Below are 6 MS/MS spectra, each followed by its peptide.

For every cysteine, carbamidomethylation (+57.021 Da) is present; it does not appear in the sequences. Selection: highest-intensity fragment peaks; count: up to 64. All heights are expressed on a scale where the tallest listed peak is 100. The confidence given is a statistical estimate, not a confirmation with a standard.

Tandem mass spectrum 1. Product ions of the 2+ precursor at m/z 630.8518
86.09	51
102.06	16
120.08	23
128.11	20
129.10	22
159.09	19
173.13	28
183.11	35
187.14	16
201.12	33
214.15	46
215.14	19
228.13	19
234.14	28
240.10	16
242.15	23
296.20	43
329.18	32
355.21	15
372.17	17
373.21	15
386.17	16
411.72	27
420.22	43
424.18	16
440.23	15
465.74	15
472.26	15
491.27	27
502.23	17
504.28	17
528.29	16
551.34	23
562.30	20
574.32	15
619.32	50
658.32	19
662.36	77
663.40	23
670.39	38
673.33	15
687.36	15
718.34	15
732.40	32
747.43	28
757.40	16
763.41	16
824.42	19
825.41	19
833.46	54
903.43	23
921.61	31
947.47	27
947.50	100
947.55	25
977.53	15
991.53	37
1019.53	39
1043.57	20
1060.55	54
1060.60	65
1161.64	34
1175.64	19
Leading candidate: VTLNTLQAWSK
Estimated confidence: secure
Not ruled out: none close
Explained intensity: 35%
Bond coverage: 9 of 10
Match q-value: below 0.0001
Order taken from the database: S10-K11
Annotation:
  947.50 y(8)+
  833.46 y(7)+
  86.09 imm(L/I)
  619.32 y(5)+
  420.22 y(3)+
  296.20 b(3)-H2O+
  183.11 b(2)-H2O+
  1161.64 y(10)+
  201.12 b(2)+
  732.40 y(6)+
  173.13 a(2)+
  234.14 y(2)+
  491.27 y(4)+
  129.10 y(1)-H2O+
  1043.57 y(9)-NH3+
  465.74 y(8)-NH3++

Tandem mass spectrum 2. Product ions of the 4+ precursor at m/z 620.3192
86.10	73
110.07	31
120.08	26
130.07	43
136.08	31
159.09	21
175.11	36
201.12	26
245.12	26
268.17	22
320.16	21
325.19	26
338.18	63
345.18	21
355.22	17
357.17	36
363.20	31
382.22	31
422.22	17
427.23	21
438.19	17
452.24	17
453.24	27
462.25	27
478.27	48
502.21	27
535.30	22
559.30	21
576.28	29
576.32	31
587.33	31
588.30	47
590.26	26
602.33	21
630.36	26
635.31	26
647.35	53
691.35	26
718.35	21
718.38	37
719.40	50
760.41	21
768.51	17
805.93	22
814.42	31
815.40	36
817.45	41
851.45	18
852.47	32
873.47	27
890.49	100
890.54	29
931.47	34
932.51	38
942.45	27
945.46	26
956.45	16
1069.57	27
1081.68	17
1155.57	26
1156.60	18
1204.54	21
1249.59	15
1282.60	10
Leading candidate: LGPLNLQDPFDLSHNVAANVTSR
Estimated confidence: probable
Not ruled out: none close
Explained intensity: 30%
Bond coverage: 7 of 22
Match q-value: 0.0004
Order taken from the database: L1-P3, L4-D8, P9-L12, S13-N15, A18-V20, T21-R23
Annotation:
  86.10 imm(L/I)
  338.18 internal LSH
  647.35 y(6)+
  719.40 b(7)-NH3+
  478.27 b(5)-NH3+
  817.45 y(8)+
  718.38 y(7)+
  110.07 imm(H)
  363.20 y(3)+
  814.42 y(15)++
  245.12 y(2)-NH3+
  325.19 internal PLN
  1155.57 y(11)+
  268.17 b(3)+
  851.45 b(8)+

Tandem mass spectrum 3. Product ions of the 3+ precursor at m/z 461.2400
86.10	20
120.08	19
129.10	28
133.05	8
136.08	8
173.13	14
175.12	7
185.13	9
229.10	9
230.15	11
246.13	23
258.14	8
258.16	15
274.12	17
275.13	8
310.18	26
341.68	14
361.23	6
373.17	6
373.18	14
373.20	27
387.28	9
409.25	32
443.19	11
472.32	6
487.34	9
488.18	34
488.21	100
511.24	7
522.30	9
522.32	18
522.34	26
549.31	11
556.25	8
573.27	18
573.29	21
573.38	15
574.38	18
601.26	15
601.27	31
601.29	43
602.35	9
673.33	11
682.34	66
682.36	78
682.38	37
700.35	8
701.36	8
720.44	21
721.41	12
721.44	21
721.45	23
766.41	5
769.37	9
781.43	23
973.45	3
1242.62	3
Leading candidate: KHSESLVPEAER
Estimated confidence: probable
Not ruled out: none close
Explained intensity: 17%
Bond coverage: 3 of 11
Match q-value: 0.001
Order taken from the database: K1-L6, P8-E11
Annotation:
  682.36 b(6)+
  601.29 y(5)+
  781.43 b(7)+
  86.10 imm(L/I)
  341.68 b(6)++
  175.12 y(1)+

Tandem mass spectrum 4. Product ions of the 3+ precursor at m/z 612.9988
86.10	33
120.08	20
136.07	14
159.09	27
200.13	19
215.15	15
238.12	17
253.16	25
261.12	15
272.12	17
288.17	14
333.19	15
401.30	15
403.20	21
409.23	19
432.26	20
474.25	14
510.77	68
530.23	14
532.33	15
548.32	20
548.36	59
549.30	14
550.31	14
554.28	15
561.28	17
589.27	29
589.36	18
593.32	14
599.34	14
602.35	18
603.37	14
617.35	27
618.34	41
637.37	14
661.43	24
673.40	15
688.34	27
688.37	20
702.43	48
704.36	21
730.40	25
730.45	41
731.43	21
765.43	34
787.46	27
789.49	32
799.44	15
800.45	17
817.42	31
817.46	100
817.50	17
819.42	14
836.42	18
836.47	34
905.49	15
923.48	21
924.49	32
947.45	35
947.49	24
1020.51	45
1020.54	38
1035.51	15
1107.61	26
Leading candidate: LRYPSLSPSAFWVWK
Estimated confidence: secure
Not ruled out: none close
Explained intensity: 33%
Bond coverage: 7 of 14
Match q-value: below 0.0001
Order taken from the database: L1-S5, S9-F11, W14-K15
Annotation:
  817.46 b(7)+
  510.77 y(8)++
  618.34 y(4)+
  1020.54 y(8)+
  86.10 imm(L/I)
  617.35 b(5)+
  253.16 b(2)-NH3+
  403.20 internal PSAF
  923.48 y(7)+
  120.08 imm(F)
  432.26 y(3)+
  409.23 b(7)++
  799.44 b(7)-H2O+
  554.28 y(9)++
  333.19 y(2)+
  136.07 imm(Y)
  599.34 b(5)-H2O+
  819.42 y(6)-NH3+

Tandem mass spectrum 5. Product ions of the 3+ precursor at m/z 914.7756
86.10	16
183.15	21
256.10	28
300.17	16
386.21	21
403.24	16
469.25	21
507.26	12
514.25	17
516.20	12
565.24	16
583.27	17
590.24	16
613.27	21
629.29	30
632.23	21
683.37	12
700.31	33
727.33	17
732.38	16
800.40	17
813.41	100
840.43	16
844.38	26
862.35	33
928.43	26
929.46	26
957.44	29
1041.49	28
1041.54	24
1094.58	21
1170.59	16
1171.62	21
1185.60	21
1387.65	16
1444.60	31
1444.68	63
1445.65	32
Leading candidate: SQGITMDELPLIGGCELDLACFFR
Estimated confidence: probable
Not ruled out: none close
Explained intensity: 32%
Bond coverage: 7 of 23
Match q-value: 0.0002
Order taken from the database: S1-I4, T5-E8, L9-L11, I12-L17, L19-A20, F22-R24
Annotation:
  813.41 y(6)+
  862.35 b(8)+
  629.29 y(4)+
  957.44 b(9)-H2O+
  928.43 y(7)+
  386.21 b(4)+
  469.25 y(3)+
  1185.60 b(11)+
  86.10 imm(L/I)

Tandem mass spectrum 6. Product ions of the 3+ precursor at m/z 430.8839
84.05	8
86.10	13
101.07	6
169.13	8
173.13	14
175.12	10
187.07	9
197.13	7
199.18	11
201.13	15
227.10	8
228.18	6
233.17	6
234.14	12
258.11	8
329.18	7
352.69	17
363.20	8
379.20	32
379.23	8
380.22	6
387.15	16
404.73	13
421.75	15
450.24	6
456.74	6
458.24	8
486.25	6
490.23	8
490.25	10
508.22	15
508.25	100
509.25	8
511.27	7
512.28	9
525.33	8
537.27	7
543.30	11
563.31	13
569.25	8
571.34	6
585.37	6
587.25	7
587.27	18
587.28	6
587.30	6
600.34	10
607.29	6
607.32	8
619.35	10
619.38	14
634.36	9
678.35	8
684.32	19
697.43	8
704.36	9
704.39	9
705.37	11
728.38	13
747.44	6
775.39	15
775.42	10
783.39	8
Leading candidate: SLQEEPVEGFR
Estimated confidence: secure
Not ruled out: none close
Explained intensity: 37%
Bond coverage: 6 of 10
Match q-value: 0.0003
Order taken from the database: S1-L2, E8-F10
Annotation:
  508.25 y(4)+
  684.32 b(6)+
  587.27 b(5)+
  352.69 y(6)++
  387.15 internal QEE
  201.13 b(2)+
  173.13 a(2)+
  86.10 imm(L/I)
  175.12 y(1)+
  704.36 y(6)+
  607.32 y(5)+
  783.39 b(7)+
  569.25 b(5)-H2O+
  329.18 b(3)+

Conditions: This sample is of Homo sapiens origin. Shotgun proteome profiling of a human induced pluripotent stem cell line using a long monolithic silica C18 column without prefractionation. Replicate injections were measured to build a protein database; no experimental comparison is designed. Protease for the digest: trypsin. Tandem mass spectra were obtained on TripleTOF 5600.